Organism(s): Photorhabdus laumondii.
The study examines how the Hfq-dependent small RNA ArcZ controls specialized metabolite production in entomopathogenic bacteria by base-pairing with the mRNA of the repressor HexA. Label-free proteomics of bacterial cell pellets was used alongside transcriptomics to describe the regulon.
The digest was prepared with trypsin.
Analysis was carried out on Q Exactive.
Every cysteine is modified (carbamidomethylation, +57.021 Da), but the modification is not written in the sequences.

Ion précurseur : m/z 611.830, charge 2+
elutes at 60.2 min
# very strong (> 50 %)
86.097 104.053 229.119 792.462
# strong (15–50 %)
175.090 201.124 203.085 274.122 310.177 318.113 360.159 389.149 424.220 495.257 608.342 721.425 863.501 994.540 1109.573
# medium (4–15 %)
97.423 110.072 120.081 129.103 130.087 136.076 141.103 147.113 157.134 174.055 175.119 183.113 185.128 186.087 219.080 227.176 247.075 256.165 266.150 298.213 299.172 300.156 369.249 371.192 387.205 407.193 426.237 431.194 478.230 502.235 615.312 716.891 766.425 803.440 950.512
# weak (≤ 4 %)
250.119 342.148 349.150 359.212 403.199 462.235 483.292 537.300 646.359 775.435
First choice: LDMAALLANYK (confidence 99%)
Elemental formula: C55H91N13O16S
Monoisotopic mass: 1221.6427 Da
Explained intensity: 88%
Cleavages seen: 10 of 10
Precursor neutral mass: 1221.645 Da
Interpreted peaks:
mz,ion
147.113,y1 +K
310.177,y2 +Y
424.220,y3 +N
495.257,y4 +A
608.342,y5 +L
721.425,y6 +L
792.462,y7 +A
863.501,y8 +A
994.540,y9 +M
1109.573,y10 +D
229.119,b2 +LD
360.159,b3 +M
431.194,b4 +A
502.235,b5 +A
615.312,b6 +L
129.103,y1-H2O
130.087,y1-NH3
407.193,y3-NH3
478.230,y4-NH3
775.435,y7-NH3
342.148,b3-H2O
201.124,a2
403.199,a4
157.134,internal-AL-CO
175.090,internal-MA-CO
185.128,internal-AL
186.087,internal-AN
203.085,internal-MA
219.080,internal-DM-CO
227.176,internal-LL
247.075,internal-DM
256.165,internal-AAL
274.122,internal-MAA
298.213,internal-ALL
299.172,internal-LAN
318.113,internal-DMA
349.150,internal-ANY
369.249,internal-AALL
387.205,internal-MAAL
389.149,internal-DMAA
462.235,internal-LANY
86.097,immonium L/I
104.053,immonium M
136.076,immonium Y